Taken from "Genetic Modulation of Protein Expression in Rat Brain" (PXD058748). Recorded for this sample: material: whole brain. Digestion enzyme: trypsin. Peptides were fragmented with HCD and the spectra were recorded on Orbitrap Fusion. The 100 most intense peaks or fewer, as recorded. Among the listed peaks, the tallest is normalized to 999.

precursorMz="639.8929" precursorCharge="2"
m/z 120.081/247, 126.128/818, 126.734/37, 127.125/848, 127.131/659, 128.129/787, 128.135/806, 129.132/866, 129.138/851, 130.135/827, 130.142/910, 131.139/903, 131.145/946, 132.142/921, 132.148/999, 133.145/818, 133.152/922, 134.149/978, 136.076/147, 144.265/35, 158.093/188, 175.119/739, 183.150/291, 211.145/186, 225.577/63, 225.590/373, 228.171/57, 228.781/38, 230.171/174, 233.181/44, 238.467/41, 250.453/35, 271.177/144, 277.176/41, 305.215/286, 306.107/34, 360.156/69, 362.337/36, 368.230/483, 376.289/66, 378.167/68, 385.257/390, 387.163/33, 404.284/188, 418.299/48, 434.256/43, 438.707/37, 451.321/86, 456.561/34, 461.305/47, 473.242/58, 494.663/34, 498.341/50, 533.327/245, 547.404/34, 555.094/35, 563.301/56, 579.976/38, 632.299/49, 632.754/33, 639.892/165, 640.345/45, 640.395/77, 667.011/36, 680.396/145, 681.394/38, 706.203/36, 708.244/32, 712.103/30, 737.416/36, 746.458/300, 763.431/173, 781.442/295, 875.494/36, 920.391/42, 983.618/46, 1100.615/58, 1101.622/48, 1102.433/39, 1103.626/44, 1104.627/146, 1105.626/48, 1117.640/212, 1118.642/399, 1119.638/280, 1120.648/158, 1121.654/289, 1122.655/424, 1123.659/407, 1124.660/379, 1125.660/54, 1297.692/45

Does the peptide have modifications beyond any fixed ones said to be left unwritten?
Yes - a TMTpro tag on the N-terminus.

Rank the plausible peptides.
[TMTpro]-VEFTIPLR
Est. probability: 98%
Other possibilities: none

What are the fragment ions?
175.119  y1
385.257  y3
498.341  y4
746.458  y6
875.494  y7
404.284  b1
533.327  b2
680.396  b3
781.442  b4
158.093  y1-NH3
271.177  y2-NH3
368.230  y3-NH3
763.431  b4-H2O
376.289  a1
639.892  prec++
183.150  internal IP-CO
211.145  internal IP
360.156  internal EFT-H2O
378.167  internal EFT
120.081  Imm-F
305.215  intact tag
126.128  reporter
127.125  reporter
127.131  reporter
128.129  reporter
128.135  reporter
129.132  reporter
129.138  reporter
130.135  reporter
130.142  reporter
131.139  reporter
131.145  reporter
132.142  reporter
132.148  reporter
133.145  reporter
133.152  reporter
134.149  reporter
640.395  prec++ 13C
681.394  b3 13C

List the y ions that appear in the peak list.
y1, y3, y4, y6 and y7.